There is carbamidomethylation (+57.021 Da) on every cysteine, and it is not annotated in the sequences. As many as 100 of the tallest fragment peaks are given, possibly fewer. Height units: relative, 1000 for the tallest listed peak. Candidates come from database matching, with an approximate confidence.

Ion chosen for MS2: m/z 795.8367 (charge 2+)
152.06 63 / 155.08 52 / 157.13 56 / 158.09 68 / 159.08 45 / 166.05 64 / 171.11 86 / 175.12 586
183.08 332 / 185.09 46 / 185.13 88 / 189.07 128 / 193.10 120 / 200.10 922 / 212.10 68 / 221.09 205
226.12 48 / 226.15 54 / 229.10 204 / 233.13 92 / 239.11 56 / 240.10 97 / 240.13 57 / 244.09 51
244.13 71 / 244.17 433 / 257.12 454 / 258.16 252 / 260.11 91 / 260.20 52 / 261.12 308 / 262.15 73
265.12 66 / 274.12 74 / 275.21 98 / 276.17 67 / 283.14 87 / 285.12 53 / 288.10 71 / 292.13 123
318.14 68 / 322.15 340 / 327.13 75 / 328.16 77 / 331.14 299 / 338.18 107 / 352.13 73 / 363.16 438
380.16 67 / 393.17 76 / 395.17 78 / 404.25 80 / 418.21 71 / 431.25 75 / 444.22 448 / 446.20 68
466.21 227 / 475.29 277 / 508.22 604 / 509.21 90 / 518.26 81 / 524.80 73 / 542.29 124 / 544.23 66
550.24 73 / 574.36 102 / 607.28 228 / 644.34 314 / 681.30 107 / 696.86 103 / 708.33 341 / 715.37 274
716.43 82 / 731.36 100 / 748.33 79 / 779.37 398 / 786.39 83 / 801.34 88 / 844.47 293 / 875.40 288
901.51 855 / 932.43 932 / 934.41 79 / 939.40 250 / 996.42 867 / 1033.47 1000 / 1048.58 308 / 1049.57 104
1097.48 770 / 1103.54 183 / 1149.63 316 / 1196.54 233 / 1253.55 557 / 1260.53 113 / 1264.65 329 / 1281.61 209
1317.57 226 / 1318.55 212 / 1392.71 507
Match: AAMGYTGCATVGEM[Oxidation]R
Conf.: almost certain
Chemical formula: C63H103N19O23S3
Monoisotopic mass: 1589.6636 Da
Precursor error: -3.0 ppm
Intensity explained: 44%
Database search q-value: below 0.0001
Observed mass: 1589.659 Da
Residues whose order the peaks leave open: A1-M3, G12-E13
Labelled peaks: 158.09 (y1-NH3), 175.12 (y1), 258.16 (y2-CH4SO), 260.11 (int. AMG), 274.12 (b3), 322.15 (y2), 331.14 (b4), 352.13 (int. MGY), 508.22 (y4), 607.28 (y5), 644.34 (y6-CH4SO), 708.33 (y6), 715.37 (y7-CH4SO), 779.37 (y7), 875.40 (y8-CH4SO), 932.43 (y9-CH4SO), 939.40 (y8), 996.42 (y9), 1033.47 (y10-CH4SO), 1097.48 (y10), 1196.54 (y11-CH4SO), 1253.55 (y12-CH4SO), 1260.53 (y11), 1317.57 (y12)

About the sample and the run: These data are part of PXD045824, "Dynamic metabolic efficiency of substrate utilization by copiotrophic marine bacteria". Organisms in this study: Alteromonas macleodii and Ruegeria pomeroyi DSS-3. Sample conditions: strain: DSS-3; material: cells; medium: acetate. Proteins were cut into peptides with trypsin. Tandem mass spectra were obtained on Orbitrap Fusion.